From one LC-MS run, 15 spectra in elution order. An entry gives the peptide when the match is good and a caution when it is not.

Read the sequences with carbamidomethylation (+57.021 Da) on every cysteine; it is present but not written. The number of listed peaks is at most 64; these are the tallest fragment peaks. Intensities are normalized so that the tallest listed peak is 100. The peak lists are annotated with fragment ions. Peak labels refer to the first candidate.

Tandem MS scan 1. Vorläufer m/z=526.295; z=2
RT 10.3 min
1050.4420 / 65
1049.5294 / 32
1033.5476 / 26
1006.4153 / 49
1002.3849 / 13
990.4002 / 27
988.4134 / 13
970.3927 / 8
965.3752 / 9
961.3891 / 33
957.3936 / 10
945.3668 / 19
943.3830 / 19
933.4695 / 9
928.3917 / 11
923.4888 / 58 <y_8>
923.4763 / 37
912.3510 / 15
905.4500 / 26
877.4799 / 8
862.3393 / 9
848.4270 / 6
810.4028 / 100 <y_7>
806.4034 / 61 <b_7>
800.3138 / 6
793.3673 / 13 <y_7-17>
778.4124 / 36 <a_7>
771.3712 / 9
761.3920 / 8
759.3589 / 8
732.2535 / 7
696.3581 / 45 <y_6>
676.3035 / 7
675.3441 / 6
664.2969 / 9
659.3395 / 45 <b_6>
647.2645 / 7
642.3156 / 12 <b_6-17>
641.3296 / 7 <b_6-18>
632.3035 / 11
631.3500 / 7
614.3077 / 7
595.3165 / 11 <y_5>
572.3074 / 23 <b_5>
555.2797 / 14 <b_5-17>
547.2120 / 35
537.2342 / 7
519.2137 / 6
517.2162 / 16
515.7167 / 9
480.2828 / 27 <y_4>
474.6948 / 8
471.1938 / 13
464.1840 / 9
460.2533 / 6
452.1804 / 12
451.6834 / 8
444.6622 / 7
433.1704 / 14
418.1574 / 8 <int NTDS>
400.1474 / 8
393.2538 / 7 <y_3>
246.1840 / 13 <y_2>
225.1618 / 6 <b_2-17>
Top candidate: KINTDSFVK, 0.99

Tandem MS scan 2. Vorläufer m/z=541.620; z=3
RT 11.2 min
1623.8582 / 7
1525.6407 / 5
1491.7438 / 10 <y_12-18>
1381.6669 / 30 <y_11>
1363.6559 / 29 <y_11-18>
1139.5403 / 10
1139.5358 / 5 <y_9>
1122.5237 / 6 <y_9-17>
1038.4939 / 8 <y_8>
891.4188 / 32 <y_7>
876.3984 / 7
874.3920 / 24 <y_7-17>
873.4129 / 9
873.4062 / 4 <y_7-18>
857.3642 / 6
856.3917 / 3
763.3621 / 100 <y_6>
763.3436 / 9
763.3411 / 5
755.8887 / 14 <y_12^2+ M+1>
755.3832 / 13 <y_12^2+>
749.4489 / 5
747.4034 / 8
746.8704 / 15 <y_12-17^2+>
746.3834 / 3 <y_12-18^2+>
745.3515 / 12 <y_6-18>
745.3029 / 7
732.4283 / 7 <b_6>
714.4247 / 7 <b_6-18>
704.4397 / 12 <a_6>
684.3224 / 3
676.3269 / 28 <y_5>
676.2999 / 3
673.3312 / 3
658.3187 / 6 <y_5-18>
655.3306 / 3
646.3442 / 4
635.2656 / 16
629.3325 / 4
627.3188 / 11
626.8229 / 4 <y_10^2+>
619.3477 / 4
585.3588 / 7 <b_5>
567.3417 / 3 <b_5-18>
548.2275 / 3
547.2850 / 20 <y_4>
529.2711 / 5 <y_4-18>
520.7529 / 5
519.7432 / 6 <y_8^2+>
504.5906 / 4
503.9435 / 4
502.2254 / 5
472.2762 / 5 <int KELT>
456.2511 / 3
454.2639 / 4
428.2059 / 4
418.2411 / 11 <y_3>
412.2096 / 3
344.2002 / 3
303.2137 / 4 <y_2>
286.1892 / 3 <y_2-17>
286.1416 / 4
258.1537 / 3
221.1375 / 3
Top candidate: IKELTFQSEEDRK, 0.99

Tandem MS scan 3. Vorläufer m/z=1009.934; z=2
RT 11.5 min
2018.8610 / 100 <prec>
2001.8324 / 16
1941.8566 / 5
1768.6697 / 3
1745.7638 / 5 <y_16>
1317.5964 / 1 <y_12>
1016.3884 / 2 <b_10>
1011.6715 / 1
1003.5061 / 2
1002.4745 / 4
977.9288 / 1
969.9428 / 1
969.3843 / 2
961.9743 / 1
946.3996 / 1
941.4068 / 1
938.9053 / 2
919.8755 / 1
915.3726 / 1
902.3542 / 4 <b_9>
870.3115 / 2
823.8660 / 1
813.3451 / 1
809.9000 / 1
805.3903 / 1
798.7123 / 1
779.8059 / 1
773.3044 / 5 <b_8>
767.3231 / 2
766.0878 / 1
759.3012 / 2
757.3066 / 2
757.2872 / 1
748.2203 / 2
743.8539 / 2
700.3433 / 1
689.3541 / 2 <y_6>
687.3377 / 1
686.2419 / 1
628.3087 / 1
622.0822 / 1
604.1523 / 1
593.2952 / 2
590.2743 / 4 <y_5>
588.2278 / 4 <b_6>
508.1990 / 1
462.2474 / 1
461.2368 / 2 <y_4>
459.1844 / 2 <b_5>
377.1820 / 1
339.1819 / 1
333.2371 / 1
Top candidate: SGENAENAENAENVENAEK, 0.90

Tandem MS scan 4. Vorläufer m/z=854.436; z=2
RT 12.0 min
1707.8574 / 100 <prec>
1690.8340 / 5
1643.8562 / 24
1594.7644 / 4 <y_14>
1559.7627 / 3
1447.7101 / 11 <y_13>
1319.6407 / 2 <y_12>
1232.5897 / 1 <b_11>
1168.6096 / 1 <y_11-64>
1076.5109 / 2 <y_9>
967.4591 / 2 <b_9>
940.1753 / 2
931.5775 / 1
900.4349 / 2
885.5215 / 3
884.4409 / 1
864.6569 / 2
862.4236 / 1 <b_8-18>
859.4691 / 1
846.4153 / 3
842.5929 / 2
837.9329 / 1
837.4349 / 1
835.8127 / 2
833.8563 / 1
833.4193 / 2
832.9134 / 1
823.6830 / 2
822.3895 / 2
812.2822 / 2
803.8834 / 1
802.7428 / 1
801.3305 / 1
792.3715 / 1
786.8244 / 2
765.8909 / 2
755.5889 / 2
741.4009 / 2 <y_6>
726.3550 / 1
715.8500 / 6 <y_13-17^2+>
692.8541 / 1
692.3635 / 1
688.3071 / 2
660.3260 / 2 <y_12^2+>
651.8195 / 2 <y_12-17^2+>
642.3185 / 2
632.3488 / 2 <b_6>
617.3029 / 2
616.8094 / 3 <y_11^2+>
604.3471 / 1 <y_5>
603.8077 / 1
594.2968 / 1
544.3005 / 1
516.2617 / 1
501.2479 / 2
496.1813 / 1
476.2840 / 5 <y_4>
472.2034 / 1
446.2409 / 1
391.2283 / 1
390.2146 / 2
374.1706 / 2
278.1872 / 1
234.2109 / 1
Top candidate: LFQSGVTM(+15.99)SHQVTTR, 0.99

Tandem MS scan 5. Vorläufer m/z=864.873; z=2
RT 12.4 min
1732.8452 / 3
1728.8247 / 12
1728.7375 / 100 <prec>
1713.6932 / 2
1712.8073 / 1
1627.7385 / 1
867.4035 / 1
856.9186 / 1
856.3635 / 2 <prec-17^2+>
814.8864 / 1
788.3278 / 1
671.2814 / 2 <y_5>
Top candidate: HDAATNYVDASNCYK, 0.60 or something else, 0.40

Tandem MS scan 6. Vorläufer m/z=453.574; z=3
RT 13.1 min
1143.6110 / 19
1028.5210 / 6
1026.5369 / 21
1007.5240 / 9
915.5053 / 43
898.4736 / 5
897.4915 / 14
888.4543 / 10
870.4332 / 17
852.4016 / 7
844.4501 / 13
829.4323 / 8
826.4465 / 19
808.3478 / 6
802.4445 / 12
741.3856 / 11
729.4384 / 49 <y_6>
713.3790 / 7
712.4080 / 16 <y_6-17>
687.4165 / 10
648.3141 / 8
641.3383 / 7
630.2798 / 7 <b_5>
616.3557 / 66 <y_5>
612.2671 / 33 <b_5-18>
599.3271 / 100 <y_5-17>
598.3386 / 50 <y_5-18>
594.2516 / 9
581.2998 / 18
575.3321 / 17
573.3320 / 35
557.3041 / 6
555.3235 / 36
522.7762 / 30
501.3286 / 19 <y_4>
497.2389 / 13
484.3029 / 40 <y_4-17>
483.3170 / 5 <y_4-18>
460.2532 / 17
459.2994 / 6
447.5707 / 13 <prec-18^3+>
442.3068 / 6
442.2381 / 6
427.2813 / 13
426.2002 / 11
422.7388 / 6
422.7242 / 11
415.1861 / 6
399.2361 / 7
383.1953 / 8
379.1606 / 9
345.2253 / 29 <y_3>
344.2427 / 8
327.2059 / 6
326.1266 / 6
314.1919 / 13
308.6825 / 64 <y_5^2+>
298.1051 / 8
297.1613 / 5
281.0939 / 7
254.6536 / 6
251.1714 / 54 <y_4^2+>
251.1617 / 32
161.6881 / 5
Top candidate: QKEDEIDRGLR, 0.85 or something else, 0.15

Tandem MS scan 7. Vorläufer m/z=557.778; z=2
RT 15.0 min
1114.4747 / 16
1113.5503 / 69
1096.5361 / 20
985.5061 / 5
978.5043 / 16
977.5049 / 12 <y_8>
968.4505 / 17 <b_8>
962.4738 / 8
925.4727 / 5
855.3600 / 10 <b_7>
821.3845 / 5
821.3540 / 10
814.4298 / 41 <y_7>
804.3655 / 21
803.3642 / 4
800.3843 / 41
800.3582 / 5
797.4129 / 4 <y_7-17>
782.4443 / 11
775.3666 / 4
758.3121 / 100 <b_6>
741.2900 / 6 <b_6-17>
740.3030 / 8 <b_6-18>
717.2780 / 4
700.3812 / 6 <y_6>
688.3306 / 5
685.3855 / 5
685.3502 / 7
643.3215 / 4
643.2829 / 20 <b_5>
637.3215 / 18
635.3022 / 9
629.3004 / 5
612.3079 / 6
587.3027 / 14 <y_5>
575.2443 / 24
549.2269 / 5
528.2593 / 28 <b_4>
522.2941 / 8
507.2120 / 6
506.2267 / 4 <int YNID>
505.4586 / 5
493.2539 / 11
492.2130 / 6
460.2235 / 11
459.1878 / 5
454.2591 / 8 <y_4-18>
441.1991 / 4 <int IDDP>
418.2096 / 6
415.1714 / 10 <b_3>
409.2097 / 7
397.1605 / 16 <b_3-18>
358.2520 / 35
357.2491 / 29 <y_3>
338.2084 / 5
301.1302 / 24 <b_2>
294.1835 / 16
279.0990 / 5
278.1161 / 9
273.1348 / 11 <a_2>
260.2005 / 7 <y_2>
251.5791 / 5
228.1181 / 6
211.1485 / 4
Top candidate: HYNIDDPLK, 0.90

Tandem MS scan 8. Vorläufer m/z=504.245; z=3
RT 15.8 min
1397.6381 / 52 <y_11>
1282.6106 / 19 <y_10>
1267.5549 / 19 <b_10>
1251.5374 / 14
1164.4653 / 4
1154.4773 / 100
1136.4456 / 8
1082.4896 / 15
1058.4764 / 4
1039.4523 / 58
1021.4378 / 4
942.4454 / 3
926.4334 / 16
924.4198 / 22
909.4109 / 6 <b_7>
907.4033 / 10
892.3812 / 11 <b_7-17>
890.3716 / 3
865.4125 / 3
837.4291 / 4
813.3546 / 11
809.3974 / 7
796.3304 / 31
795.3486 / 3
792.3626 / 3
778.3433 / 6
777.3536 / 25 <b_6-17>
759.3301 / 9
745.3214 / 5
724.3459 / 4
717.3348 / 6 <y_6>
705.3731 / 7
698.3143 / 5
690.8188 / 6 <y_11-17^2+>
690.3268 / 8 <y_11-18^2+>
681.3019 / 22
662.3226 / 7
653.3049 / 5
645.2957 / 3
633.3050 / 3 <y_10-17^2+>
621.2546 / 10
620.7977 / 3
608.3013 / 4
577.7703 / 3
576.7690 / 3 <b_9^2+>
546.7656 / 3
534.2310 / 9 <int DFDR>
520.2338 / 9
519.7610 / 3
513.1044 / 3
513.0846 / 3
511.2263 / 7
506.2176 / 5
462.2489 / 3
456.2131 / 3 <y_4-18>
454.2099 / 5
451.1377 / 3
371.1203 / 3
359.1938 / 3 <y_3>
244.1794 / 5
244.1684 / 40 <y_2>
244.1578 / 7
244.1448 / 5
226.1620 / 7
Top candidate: IDFDRFDKDDPK, 0.99

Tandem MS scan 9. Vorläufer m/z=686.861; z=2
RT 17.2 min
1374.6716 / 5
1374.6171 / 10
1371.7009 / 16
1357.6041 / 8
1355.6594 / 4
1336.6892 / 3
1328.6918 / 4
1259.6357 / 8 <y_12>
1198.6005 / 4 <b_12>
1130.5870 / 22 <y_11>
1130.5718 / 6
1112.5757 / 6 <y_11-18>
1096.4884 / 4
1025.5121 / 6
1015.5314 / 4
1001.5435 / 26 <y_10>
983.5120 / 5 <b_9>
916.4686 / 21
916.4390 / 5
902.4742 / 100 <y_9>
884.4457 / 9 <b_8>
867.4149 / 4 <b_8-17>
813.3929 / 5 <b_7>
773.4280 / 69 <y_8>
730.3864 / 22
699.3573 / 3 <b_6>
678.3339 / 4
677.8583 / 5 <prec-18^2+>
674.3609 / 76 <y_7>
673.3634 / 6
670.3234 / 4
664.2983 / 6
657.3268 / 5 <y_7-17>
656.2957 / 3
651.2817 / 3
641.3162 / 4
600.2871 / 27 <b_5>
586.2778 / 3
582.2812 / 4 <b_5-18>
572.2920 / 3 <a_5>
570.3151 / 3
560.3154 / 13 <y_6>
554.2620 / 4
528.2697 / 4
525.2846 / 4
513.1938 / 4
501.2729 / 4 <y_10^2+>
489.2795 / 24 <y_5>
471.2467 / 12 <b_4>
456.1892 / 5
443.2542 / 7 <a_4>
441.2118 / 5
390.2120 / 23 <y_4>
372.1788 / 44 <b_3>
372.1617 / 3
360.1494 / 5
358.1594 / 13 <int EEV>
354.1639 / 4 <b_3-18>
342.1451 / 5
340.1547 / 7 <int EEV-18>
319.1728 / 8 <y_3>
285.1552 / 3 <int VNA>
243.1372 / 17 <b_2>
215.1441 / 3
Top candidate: LEEVEVNAVAGSR, 0.99

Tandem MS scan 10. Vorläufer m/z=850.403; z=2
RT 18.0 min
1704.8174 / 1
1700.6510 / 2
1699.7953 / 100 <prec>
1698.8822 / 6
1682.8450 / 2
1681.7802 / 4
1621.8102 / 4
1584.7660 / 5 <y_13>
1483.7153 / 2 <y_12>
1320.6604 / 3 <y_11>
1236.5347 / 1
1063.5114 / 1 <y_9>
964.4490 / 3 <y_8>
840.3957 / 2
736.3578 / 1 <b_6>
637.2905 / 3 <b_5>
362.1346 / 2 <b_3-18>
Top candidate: DTYKEVCTDLEQAK, 0.90

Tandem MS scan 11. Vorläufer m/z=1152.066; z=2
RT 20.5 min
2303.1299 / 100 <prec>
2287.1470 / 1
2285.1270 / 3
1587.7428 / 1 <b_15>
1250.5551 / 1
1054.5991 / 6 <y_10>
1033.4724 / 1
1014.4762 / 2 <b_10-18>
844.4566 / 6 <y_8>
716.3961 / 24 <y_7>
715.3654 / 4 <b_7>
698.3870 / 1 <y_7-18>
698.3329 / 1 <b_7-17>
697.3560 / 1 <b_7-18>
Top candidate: NTVASLETSEGCPIQPGSSLQK, 0.60 or something else, 0.40

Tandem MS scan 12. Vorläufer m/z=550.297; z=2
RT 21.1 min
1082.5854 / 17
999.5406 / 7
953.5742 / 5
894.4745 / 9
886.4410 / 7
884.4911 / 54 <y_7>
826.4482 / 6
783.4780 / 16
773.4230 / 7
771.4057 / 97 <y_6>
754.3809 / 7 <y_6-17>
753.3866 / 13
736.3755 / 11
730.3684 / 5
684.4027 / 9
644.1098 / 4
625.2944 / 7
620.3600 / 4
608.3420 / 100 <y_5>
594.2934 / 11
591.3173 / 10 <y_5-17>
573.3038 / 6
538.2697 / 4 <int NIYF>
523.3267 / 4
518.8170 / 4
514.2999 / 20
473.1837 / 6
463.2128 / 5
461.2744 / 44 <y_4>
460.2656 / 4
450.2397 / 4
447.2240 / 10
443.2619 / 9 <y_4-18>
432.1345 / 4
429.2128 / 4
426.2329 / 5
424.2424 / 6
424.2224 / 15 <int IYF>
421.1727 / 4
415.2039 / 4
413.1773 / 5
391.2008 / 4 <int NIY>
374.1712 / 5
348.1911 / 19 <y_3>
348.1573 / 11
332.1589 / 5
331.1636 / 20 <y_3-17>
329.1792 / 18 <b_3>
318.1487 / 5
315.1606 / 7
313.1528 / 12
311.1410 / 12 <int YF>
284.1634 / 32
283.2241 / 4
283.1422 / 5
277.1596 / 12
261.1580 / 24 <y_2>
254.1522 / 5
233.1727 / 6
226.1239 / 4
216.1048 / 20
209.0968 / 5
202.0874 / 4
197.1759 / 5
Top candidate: TNIYFLSNK, 0.99

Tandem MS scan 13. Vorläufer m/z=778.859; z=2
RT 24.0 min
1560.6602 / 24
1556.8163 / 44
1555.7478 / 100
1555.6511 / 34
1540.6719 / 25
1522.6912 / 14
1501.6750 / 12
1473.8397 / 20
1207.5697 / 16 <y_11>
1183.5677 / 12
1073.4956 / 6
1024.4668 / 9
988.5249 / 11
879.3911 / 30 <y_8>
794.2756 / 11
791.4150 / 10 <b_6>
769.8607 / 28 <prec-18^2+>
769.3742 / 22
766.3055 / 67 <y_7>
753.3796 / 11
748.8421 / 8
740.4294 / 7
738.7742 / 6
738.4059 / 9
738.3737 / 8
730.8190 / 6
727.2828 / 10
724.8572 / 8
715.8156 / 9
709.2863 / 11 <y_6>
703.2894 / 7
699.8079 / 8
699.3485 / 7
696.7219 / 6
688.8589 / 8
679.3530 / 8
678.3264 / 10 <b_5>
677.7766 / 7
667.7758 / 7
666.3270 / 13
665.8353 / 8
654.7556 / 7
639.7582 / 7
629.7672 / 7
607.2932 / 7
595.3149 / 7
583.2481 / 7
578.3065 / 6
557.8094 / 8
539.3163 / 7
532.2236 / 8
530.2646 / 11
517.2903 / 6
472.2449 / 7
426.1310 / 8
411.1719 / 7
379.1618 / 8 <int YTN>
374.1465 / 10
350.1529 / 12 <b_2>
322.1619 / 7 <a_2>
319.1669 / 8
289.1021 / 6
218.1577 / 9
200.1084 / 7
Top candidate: WYTNLIGDETGCK, 0.90

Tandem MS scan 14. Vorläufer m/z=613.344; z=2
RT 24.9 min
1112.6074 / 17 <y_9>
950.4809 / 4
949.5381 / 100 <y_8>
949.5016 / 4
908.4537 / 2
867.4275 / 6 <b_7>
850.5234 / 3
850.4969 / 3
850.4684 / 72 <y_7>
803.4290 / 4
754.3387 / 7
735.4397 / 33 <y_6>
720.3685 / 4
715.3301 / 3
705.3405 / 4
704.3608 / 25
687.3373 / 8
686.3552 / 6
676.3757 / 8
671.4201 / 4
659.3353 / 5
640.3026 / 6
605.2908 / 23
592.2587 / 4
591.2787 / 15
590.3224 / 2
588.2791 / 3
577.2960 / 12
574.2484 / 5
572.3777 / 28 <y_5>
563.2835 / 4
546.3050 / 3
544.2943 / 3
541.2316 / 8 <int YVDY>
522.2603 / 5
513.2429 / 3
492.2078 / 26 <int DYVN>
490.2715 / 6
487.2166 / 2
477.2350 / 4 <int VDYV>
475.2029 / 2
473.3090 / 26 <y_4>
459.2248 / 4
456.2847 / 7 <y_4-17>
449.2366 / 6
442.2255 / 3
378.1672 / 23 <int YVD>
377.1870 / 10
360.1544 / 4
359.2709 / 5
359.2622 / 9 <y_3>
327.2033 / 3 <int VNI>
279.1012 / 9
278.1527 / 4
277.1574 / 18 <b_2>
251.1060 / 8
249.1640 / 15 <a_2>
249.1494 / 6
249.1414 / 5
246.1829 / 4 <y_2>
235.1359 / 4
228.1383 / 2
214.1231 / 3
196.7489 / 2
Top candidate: IYVDYVNIVK, 0.99

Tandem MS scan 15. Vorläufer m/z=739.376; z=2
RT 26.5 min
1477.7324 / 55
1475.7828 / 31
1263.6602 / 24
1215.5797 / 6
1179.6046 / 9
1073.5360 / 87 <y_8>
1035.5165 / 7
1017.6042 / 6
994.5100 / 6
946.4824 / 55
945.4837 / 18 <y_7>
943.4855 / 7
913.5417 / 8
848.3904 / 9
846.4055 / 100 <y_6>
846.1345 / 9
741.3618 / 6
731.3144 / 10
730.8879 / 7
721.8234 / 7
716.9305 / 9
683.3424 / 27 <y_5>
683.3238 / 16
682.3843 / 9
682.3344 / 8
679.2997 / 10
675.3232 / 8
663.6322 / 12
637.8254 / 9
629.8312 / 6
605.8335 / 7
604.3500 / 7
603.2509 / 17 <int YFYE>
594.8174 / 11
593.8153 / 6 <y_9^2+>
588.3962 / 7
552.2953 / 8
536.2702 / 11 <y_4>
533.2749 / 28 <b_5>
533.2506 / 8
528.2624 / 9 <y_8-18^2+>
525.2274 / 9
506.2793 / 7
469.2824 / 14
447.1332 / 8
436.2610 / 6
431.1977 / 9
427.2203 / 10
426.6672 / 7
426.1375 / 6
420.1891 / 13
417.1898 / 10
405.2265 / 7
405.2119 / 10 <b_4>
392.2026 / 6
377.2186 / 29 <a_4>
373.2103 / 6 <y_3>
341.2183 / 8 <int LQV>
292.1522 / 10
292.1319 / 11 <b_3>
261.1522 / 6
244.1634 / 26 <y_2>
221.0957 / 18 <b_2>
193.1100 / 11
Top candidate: YGALQVYFYEPK, 0.99

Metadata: Enzyme used for proteolysis: trypsin. Spectrometer: timsTOF Pro.